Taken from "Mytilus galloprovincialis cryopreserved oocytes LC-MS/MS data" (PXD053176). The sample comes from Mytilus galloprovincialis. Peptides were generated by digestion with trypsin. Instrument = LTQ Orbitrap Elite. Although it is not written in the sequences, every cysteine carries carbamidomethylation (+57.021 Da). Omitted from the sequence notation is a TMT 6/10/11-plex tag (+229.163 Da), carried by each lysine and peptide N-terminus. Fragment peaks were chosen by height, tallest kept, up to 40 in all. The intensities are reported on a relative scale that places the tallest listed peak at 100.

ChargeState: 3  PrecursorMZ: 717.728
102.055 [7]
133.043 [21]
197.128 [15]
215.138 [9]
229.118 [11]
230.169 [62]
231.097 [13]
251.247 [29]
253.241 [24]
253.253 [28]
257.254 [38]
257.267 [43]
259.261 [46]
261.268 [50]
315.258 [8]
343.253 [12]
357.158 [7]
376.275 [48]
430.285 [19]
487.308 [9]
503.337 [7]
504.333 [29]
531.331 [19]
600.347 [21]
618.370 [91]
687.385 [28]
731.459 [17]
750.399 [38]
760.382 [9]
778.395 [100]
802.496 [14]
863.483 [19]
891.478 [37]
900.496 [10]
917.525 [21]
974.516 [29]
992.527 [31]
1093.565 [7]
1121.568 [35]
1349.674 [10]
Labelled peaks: 778.40 b5+, 618.37 b4+, 230.17 cleaved tag, 376.28 y1+, 750.40 a5+, 891.48 b6+, 1121.57 b8+, 992.53 b7+, 974.52 b7-H2O+, 504.33 y2+, 917.53 y6+, 133.04 imm C(cam), 531.33 b3+, 430.29 b2+, 863.48 a6+, 731.46 y4+, 197.13 int LT-H2O, 802.50 y5+, 231.10 int TE, 343.25 b1+, 229.12 int ID, 1349.67 b10+, 900.50 y6-NH3+, 487.31 y2-NH3+, 215.14 int LT, 760.38 b5-H2O+, 315.26 a1+, 102.06 imm E, 503.34 a3+
ID: LSTSCLTEIDALNQK [0.99]
Mods: only the fixed ones
Monoisotopic mass: 2150.1659 Da
Intensity explained: 70%
Backbone bonds with an ion: 13 of 14
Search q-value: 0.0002
Protein match: Nucleoporin NDC1 (MGAL_10B067623, A0A8B6CP56)
Residues the ladder does not order: L12-N13